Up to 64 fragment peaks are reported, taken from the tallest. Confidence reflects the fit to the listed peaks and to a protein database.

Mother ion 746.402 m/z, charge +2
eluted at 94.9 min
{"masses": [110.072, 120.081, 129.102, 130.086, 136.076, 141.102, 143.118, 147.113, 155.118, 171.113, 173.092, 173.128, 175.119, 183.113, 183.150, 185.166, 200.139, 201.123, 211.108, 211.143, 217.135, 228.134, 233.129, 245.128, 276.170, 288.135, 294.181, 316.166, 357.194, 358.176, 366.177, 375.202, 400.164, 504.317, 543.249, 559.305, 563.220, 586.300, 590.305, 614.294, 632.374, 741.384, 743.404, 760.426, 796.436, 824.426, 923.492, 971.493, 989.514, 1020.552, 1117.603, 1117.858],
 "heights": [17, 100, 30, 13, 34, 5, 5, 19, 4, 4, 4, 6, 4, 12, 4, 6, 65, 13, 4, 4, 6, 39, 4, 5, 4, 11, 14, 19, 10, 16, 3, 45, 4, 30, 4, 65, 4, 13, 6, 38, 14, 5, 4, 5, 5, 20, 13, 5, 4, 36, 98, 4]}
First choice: NLFPPYQGAPLFK
Probability: 99%
Not ruled out: nothing close
Mods: none
Formula: C74H106N16O17
Calculated mass: 1490.7922 Da
Intensity explained: 79%
Cleavages seen: 9 of 12
Protein's organism: Streptococcus mutans
Fragment ions:
  147.113 y1
  294.181 y2
  504.317 y4
  632.374 y6
  760.426 y7
  923.492 y8
  1020.552 y9
  1117.603 y10
  559.305 y10^2
  228.134 b2
  375.202 b3
  129.102 y1-H2O
  130.086 y1-NH3
  276.170 y2-H2O
  743.404 y7-NH3
  211.108 b2-NH3
  357.194 b3-H2O
  358.176 b3-NH3
  200.139 a2
  183.150 internal-PL-CO
  211.143 internal-PL
  217.135 internal-FP-CO
  245.128 internal-FP
  614.294 internal-PPYQGA
  120.081 F immonium
  136.076 Y immonium

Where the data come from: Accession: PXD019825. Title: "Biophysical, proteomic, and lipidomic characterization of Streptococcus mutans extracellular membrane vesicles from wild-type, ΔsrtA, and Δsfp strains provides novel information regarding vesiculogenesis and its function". The sample under study is from Streptococcus mutans serotype C. Sample details: material: cytoplasmic membrane; medium: Terleckyj defined medium; genotype: srtA deletion. Protein digestion was performed with trypsin. Note that the instrument was Q Exactive HF.